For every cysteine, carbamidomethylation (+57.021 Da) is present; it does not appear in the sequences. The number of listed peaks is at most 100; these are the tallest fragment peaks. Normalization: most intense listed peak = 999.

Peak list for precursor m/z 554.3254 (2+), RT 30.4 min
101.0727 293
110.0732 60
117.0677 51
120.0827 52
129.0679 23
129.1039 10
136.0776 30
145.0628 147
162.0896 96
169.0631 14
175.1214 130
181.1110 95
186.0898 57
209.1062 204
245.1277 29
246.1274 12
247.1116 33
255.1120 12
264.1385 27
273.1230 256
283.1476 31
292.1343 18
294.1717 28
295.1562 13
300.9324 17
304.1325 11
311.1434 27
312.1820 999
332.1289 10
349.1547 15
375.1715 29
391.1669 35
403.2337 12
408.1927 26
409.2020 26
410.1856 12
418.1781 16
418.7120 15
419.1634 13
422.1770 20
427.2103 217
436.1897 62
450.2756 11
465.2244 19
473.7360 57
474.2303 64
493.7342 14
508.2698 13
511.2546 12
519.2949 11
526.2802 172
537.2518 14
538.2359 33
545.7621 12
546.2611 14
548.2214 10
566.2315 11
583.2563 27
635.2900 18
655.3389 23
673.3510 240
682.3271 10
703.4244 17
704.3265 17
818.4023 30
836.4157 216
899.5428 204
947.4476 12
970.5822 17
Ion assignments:
- 175.1214: y1+
- 519.2949: y5+
- 703.4244: y7+
- 899.5428: y9+
- 450.2756: y9++
- 970.5822: y10+
- 209.1062: b2+
- 181.1110: a2+
- 110.0732: H immonium
Proposed peptide: HAPVALATTAR - high, 90%
Mods: none; Calculated mass: 1106.6196 Da; Precursor error: +15.0 ppm; Bond coverage: 5 of 10; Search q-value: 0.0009; Organism: Carnobacterium maltaromaticum

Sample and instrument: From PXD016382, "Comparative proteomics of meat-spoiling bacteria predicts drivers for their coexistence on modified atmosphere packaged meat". Conditions of this sample: material: bacterial cells; medium: meat simulation medium; time: exponential growth phase. Protein cleavage by trypsin. Spectra from Q Exactive HF-X, fragmentation method HCD.